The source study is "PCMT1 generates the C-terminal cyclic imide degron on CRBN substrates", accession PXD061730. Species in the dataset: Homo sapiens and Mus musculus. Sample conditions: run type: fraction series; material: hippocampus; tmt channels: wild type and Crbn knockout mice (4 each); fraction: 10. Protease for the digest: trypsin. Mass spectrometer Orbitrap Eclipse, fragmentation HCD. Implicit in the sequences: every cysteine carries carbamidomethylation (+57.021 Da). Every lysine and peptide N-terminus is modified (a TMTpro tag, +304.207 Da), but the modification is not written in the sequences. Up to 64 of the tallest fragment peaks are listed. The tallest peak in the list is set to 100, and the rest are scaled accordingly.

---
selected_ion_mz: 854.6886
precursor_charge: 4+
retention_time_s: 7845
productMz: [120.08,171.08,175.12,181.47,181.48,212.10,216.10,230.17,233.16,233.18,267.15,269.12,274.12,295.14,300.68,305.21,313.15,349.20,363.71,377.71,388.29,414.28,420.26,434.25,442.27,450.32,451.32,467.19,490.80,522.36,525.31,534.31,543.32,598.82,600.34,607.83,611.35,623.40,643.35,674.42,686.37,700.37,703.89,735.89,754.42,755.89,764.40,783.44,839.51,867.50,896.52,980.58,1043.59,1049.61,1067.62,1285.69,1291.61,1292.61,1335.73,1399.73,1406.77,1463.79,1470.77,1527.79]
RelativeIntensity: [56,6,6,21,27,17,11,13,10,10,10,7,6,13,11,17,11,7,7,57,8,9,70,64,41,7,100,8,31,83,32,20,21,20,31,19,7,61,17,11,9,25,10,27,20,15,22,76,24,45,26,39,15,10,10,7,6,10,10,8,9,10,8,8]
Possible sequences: {"HTGPGILSM[+15.9949]ANAGPNTNGSQFFICTAK": "99%"}
Precursor error: -1.7 ppm | Matched intensity: 83% | Bond coverage: 19 of 26 | Precursor neutral mass: 3414.725 Da | Order not shown by the fragments: P14-F21
Peak labels: {"120.08": "immonium F", "212.10": "PN internal", "216.10": "NT internal", "267.15": "FF-CO internal", "269.12": "GPN internal", "274.12": "IC internal", "295.14": "FF internal", "300.68": "b3²⁺", "305.21": "cleaved tag", "313.15": "PNT internal", "349.20": "b4²⁺", "377.71": "b5²⁺", "414.28": "a1", "434.25": "b6²⁺", "442.27": "b1", "451.32": "y1", "490.80": "b7²⁺", "522.36": "y2", "525.31": "b2-H2O", "534.31": "b8²⁺", "543.32": "b2", "598.82": "b9-H2O²⁺", "600.34": "b3", "607.83": "b9²⁺", "623.40": "y3", "643.35": "b10²⁺", "700.37": "b11²⁺", "735.89": "b12²⁺", "754.42": "b5", "755.89": "b13-NH3²⁺", "764.40": "b13²⁺", "783.44": "y4", "839.51": "a6", "867.50": "b6", "896.52": "y5", "980.58": "b7", "1043.59": "y6", "1049.61": "b8-H2O", "1067.62": "b8", "1285.69": "b10", "1335.73": "b11-CH4SO", "1399.73": "b11", "1406.77": "b12-CH4SO", "1463.79": "b13-CH4SO", "1470.77": "b12", "1527.79": "b13"}